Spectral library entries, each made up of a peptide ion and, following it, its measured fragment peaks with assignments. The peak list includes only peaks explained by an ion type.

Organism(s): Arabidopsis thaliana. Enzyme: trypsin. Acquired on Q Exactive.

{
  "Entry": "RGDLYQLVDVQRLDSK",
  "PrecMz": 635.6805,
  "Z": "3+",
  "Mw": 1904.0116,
  "mz": [836.448, 960.515, 1059.575, 733.368, 846.451, 605.308, 1172.660, 827.934, 845.476, 818.455, 746.417, 942.501, 367.192, 329.155, 423.242, 630.008, 1041.569, 722.395, 577.312, 865.961],
  "RelativeIntensity": [100.0, 58.3, 46.8, 44.8, 30.7, 24.8, 14.0, 13.7, 13.2, 10.7, 9.4, 8.5, 7.8, 7.6, 6.5, 6.2, 4.4, 4.4, 3.8, 2.4],
  "ion": ["b14 2+", "y8", "y9", "b6", "b7", "b5", "y10", "b14-NH3 2+", "y7", "a7", "y6", "y8-H2O", "b6 2+", "b3", "y7 2+", "p-NH3 3+", "y9-H2O", "b12 2+", "a5", "y15-H2O 2+"]
}
Confidence: 0.99

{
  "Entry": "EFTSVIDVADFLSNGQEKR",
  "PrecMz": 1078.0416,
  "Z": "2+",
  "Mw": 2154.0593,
  "mz": [1591.816, 1478.729, 1264.632, 1363.702, 1193.594, 546.257, 818.413, 931.497, 1690.896, 1777.906, 1069.037, 1461.713, 1574.791, 429.177, 1247.599, 447.187, 360.161, 1346.686, 939.981, 659.338, 796.417, 731.379, 1206.584, 465.195, 617.339, 1061.528, 792.387, 432.260, 739.873],
  "RelativeIntensity": [100.0, 85.7, 70.3, 40.2, 24.3, 14.8, 14.3, 13.0, 12.4, 11.5, 9.6, 8.6, 7.2, 7.2, 6.8, 6.3, 5.0, 3.8, 3.5, 3.1, 2.9, 2.8, 2.7, 2.4, 2.3, 2.1, 2.0, 1.8, 1.7],
  "ion": ["y14", "y13", "y11", "y12", "y10", "b5-H2O", "y7", "y8", "y15", "y16", "p-H2O 2+", "y13-NH3", "y14-NH3", "int NGQE", "y11-NH3", "b4-H2O", "b3-H2O", "y12-NH3", "y17 2+", "b6-H2O", "y14 2+", "y6", "b11-H2O", "b4", "y5", "y9-NH3", "b7", "y3", "y13 2+"]
}
Confidence: 0.99

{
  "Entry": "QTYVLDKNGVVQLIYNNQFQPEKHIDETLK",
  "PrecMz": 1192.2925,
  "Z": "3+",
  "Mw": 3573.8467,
  "mz": [1186.286, 1542.315, 1485.779, 1209.653, 2003.990, 1364.220, 1428.259, 1840.893, 1307.194, 1534.296, 1484.795, 1477.277, 2117.064, 1229.138, 1002.502, 1320.695, 605.323, 855.461, 1100.560, 1726.872, 1986.957, 1337.699, 1571.881, 1115.592, 1554.864, 1419.753, 475.218, 1118.584, 1345.709, 983.553, 1059.039, 1441.762, 492.241, 393.182, 1595.816, 718.394, 673.363, 1217.660, 1110.569, 375.173, 720.368, 945.473, 1106.559, 1328.676, 848.441, 702.350, 729.900, 720.888, 837.448, 920.967, 587.318],
  "RelativeIntensity": [100.0, 42.5, 36.3, 33.8, 31.1, 21.2, 19.9, 16.1, 11.7, 10.8, 10.1, 9.4, 9.4, 9.4, 9.2, 7.3, 6.7, 6.7, 6.3, 6.0, 5.5, 5.3, 4.5, 4.4, 4.4, 4.3, 3.9, 3.9, 3.9, 3.7, 3.7, 3.7, 3.5, 3.3, 3.3, 3.1, 3.1, 3.1, 2.8, 2.7, 2.6, 2.3, 2.3, 2.2, 2.2, 2.1, 2.0, 2.0, 2.0, 2.0, 1.8],
  "ion": ["p-H2O 3+", "y26 2+", "b25 2+", "y10", "y16", "y23 2+", "y24 2+", "y15", "y22 2+", "b26-H2O 2+", "y12", "b25-NH3 2+", "y17", "y20 2+", "y16 2+", "y11-NH3", "b5", "y7", "b10-H2O", "y14", "y16-NH3", "y11", "b14", "y18 2+", "b14-NH3", "y24-NH3 2+", "b4-NH3", "b10", "b12", "y8", "y17 2+", "b13-NH3", "b4", "b3", "y13-NH3", "y6", "b12 2+", "b11", "b19-H2O 2+", "b3-H2O", "b6", "b8-NH3", "y18-H2O 2+", "b12-NH3", "b7", "b6-H2O", "b13 2+", "b13-H2O 2+", "y7-H2O", "y15 2+", "b5-H2O"]
}
Confidence: 0.99